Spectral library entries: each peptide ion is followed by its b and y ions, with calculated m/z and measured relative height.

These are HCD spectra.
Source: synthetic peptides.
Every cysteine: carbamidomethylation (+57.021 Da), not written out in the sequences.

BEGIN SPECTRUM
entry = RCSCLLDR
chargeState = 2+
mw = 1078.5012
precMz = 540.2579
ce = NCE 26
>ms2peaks
905.397|100 (b7+), 175.119|85 (y1+), 923.407|22 (y7+), 790.370|16 (b6+), 677.286|12 (b5+)
564.202|8 (b4+), 763.377|3 (y6+)
END SPECTRUM

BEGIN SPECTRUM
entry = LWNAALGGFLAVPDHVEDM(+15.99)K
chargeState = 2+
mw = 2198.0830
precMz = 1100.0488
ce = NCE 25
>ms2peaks
986.425|100 (y8+), 1085.493|30 (y9+), 1213.673|29 (b12+), 1530.726|26 (y14+), 294.148|25 (y2+)
1156.530|22 (y10+), 1114.604|17 (b11+), 1269.614|16 (y11+), 1043.567|14 (b10+), 556.288|14 (b5+)
669.372|14 (b6+), 930.483|12 (b9+), 774.345|10 (y6+), 1473.704|9 (y13+), 950.467|9 (y18++)
485.251|8 (b4+), 1643.810|7 (y15+), 538.218|7 (y4+), 414.214|6 (b3+), 783.415|5 (b8+)
1416.683|5 (y12+), 409.175|5 (y3+), 726.393|5 (b7+), 300.171|4 (b2+), 637.286|4 (y5+)
822.409|4 (y15++), 1905.949|4 (b18+), 1714.847|4 (y16+), 857.927|3 (y16++), 1661.880|1 (b16+)
END SPECTRUM

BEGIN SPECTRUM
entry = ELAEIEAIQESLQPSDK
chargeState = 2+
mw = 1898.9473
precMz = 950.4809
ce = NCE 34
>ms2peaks
446.225|100 (y4+), 443.214|32 (b4+), 314.171|31 (b3+), 243.134|25 (b2+), 556.298|12 (b5+)
1344.664|10 (y12+), 1031.500|10 (y9+), 774.399|9 (y7+), 1215.622|9 (y11+), 1144.584|8 (y10+)
349.172|8 (y3+), 756.377|8 (b7+), 262.140|8 (y2+), 903.442|7 (y8+), 574.283|7 (y5+)
1457.748|5 (y13+), 687.367|4 (y6+), 685.340|4 (b6+), 147.113|3 (y1+), 869.461|2 (b8+)
1326.679|2 (b12+), 1586.791|1 (y14+), 1657.828|1 (y15+), 1126.563|1 (b10+), 997.520|1 (b9+)
1213.595|1 (b11+), 729.378|1 (y13++), 516.254|1 (y9++)
END SPECTRUM